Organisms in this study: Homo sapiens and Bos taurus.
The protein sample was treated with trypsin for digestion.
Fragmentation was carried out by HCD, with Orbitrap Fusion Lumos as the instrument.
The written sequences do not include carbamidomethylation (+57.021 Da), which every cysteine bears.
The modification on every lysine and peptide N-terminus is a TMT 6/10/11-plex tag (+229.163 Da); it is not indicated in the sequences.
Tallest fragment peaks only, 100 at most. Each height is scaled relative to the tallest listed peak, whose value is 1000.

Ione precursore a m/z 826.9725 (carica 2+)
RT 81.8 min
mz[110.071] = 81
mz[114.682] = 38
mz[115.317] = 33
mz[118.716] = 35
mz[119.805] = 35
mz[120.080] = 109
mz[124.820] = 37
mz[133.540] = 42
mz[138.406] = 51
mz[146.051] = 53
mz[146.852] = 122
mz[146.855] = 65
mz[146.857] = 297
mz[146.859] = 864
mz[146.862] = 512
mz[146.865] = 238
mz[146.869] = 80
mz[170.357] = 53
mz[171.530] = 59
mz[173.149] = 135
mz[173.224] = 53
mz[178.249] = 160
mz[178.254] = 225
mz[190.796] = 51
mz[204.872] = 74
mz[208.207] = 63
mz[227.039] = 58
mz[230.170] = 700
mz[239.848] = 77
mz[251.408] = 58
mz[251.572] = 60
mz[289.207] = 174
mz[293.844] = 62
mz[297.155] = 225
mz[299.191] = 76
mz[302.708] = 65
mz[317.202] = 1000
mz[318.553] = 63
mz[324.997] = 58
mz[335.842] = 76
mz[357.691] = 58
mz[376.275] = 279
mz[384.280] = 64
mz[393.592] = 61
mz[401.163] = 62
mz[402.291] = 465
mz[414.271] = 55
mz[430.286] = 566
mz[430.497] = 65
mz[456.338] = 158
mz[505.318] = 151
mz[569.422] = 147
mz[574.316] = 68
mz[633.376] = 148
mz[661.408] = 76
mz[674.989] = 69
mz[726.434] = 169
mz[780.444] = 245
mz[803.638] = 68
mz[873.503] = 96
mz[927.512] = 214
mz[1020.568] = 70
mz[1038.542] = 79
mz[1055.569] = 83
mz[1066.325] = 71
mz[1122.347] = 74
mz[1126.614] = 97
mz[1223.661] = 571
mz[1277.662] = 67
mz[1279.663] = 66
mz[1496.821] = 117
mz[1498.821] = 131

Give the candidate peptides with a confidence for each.
SIPAQFFQEK (99%)

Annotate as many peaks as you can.
y1 376.275; y2 505.318; y3 633.376; y4 780.444; y5 927.512; y6 1055.569; y7 1126.614; y8 1223.661; b1 317.202; b2 430.286; b5 726.434; b6 873.503; b7 1020.568; b9 1277.662; y6-17 1038.542; a1 289.207; a2 402.291; internal PAQ 297.155; imm(F) 120.080; intact tag 230.170

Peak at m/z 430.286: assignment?
m/z 430.286 = b2; the first 2 residues (SI), charge 1+.

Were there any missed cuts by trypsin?
None present.

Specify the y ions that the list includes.
y1, y2, y3, y4, y5, y6, y7 and y8.

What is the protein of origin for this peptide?
Lengsin (LGSN, F1MZE0, Bos taurus), residues 168 to 177.